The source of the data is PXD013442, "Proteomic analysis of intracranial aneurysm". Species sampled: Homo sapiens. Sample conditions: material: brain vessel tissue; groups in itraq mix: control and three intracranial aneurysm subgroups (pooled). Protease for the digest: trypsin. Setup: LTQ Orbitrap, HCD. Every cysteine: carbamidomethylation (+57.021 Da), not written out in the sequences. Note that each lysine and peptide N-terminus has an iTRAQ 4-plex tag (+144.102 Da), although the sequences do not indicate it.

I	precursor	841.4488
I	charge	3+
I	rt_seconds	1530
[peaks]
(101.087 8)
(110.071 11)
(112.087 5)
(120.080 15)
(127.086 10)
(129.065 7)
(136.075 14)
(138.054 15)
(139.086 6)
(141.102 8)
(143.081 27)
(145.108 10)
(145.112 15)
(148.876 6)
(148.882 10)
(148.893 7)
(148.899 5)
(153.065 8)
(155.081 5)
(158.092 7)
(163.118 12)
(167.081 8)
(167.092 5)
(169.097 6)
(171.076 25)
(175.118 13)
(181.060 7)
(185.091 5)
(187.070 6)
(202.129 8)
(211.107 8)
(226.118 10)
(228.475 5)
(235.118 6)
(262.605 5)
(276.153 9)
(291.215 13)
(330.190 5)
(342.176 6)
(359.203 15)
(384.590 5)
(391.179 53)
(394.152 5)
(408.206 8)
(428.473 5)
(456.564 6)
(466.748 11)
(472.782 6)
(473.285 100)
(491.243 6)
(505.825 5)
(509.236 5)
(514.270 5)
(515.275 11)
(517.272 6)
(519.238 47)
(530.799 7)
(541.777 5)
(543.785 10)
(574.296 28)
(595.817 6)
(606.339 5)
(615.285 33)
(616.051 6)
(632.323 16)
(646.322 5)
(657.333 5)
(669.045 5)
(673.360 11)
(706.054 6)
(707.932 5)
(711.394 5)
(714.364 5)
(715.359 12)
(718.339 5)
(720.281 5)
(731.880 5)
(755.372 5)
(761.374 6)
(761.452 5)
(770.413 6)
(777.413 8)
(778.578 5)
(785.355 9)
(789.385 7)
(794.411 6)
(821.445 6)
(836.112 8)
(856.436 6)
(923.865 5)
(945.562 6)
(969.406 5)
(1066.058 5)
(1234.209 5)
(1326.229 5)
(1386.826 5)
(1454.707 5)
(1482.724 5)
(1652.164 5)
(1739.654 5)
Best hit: MDQITAQKEEDKVGGTPSR [confident, 99%]
Elemental formula: C97[13C]9H180N29[15N]3O36S | Calculated mass: 2521.3172 Da | Explained intensity: 41% | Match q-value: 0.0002 | Precursor neutral mass: 2521.325 Da | Residues the ladder does not order: T5-E10, G15-T16, P17-S18
Annotated peaks: 112.087 is Imm-R-NH3, 158.092 is y1-NH3, 175.118 is y1, 276.153 is b1, 342.176 is y3-NH3, 359.203 is y3, 391.179 is b2, 473.285 is y8 2+, 491.243 is a3, 517.272 is y5, 519.238 is b3, 530.799 is y9 2+, 574.296 is y6, 615.285 is b4-NH3, 632.323 is b4, 646.322 is internal KEED, 673.360 is y7, 711.394 is y17 3+, 715.359 is b5-H2O, 731.880 is b10 2+, 789.385 is b11 2+, 945.562 is y8